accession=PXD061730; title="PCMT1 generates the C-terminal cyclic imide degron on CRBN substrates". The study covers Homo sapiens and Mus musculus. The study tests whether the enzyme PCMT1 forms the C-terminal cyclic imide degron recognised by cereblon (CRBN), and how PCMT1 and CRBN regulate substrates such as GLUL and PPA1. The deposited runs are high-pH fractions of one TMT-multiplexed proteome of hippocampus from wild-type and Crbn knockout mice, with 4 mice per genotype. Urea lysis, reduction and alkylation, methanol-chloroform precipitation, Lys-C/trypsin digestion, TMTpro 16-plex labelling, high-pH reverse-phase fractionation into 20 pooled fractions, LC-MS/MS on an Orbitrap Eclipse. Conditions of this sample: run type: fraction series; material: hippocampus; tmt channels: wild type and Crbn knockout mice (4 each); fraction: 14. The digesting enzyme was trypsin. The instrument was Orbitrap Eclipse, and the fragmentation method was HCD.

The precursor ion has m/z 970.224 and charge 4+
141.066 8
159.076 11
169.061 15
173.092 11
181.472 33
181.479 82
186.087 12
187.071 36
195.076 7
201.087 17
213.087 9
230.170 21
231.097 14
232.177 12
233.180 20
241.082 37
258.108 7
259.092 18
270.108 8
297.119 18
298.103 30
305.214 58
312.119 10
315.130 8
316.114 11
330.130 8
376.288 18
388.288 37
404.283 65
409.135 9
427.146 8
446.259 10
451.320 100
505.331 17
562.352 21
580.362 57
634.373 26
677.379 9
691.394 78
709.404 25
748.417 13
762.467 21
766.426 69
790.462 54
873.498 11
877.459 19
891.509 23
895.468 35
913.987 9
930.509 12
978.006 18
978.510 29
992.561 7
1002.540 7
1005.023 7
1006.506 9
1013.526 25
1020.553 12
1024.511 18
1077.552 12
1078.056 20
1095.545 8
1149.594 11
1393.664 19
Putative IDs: {"[+304.2071]-VTEGVTEEEDK[+304.2071]EAQGQEGEEAEEGEEK[+304.2071]": 0.99}
Elemental formula: C142[13C]21H260N34[15N]6O67
Theoretical neutral mass: 3876.8694 Da
Backbone bonds with an ion: 19 of 26
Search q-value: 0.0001
Taxon: Mus musculus
Observed mass: 3876.867 Da
Peak labels: 451.320 is y1, 691.394 is b4, 766.426 is y4, 404.283 is b1, 305.214 is intact tag, 580.362 is y2, 790.462 is b5, 241.082 is int. EE-H2O, 187.071 is int. EG, 895.468 is y5, 298.103 is int. EGE-H2O, 978.510 is b12++ isotope, 634.373 is b3, 709.404 is y3, 1013.526 is b13++, 891.509 is b6, 762.467 is a5, 562.352 is y2-H2O, 1078.056 is b14++ isotope, 1393.664 is b10, 877.459 is y5-H2O, 376.288 is a1, 1024.511 is y6, 978.006 is b12++, 297.119 is int. GQE-H2O, 259.092 is int. EE, 201.087 is int. EA, 505.331 is b2, 169.061 is int. EG-H2O, 231.097 is int. TE, 748.417 is y4-H2O, 186.087 is int. QG, 1020.553 is b7, 1077.552 is b14++, 316.114 is int. EGE, 1149.594 is b8, 159.076 is int. EG-CO, 173.092 is int. EA-CO, 873.498 is b6-H2O, 312.119 is int. EEA-H2O, 1006.506 is y6-H2O, 213.087 is int. TE-H2O, 677.379 is int. EDK[+304.2071], 315.130 is int. GQE, 1095.545 is y7, 330.130 is int. EEA, 992.561 is a7, 258.108 is int. QE, 1002.540 is b7-H2O